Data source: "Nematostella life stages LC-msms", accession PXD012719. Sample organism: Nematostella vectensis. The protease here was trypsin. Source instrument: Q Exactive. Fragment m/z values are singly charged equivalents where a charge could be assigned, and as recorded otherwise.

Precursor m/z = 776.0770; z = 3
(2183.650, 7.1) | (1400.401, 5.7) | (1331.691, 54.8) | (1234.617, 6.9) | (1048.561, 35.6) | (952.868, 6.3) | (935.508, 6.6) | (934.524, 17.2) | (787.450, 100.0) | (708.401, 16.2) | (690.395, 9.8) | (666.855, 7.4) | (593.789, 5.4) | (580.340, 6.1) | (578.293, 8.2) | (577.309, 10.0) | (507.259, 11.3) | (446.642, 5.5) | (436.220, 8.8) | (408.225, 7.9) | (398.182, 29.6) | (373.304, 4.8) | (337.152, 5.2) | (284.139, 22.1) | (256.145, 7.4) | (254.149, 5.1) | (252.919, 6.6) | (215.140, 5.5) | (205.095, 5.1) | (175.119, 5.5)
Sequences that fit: {"QPAGVAALWTPWNFPLGMITR": "probable, 90%"}
Modified residues: none; Calculated monoisotopic mass: 2325.2092 Da; Mass error: -0.0 ppm; Bonds covered: 8 of 20; Protein match: Succinate-semialdehyde dehydrogenase (NEMVEDRAFT_v1g162370, A7RT61); Position in protein: 145-165
Assignments:
y1	175.119
IT internal	215.140
PW-CO internal	256.145
PW internal	284.139
b4-NH3	337.152
PWN internal	398.182
b5-NH3	436.220
b6-NH3	507.259
y5	577.309
b7-NH3	578.293
y6	690.395
b8	708.401
y7	787.450
y8	934.524
y9	1048.561
y11	1331.691